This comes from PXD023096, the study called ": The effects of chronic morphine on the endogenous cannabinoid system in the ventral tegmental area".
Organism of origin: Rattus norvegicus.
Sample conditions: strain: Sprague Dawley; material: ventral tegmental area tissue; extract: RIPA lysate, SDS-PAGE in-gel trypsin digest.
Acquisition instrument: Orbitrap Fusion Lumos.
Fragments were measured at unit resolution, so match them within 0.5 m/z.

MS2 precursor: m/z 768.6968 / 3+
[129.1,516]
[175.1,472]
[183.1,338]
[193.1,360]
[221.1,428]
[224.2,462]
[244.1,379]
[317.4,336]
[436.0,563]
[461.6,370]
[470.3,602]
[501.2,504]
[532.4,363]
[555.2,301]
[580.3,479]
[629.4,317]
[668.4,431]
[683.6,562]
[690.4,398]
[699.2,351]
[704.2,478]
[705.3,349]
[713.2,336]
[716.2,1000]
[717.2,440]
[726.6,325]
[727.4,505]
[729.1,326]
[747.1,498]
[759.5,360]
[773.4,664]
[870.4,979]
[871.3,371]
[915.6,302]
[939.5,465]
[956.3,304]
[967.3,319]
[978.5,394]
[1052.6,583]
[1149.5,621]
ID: GAQADHFTQTPLS[+79.9663]PGSQVQVR - fairly high, 85% or GAQADHFTQT[+79.9663]PLSPGSQVQVR - very low, 10%
Same sequence; the site is what is uncertain.
Modified residues: phosphorylation on S13
Formula: C95H151N30O35P
Calculated mass: 2303.0696 Da
Bond coverage: 11 of 20
From protein: Alanyl-tRNA editing protein Aarsd1 (Aarsd1, Q5XI97)
Position in protein: 76-96
Organism: Rattus norvegicus
Residues the ladder does not order: G1-A2, A4-H6, T8-Q9, T10-S13, V18-V20
Marked peaks for the leading candidate: [(716.2, "y6"), (870.4, "y8"), (773.4, "y7"), (436.0, "y8++"), (683.6, "y18+++"), (129.1, "b2"), (727.4, "b7"), (501.2, "y4"), (580.3, "b6"), (175.1, "y1"), (939.5, "y9-H3PO4 or b9-NH3"), (717.2, "y6 M+1"), (871.3, "y8 M+1"), (967.3, "b19-H3PO4++"), (629.4, "y5"), (956.3, "b9")]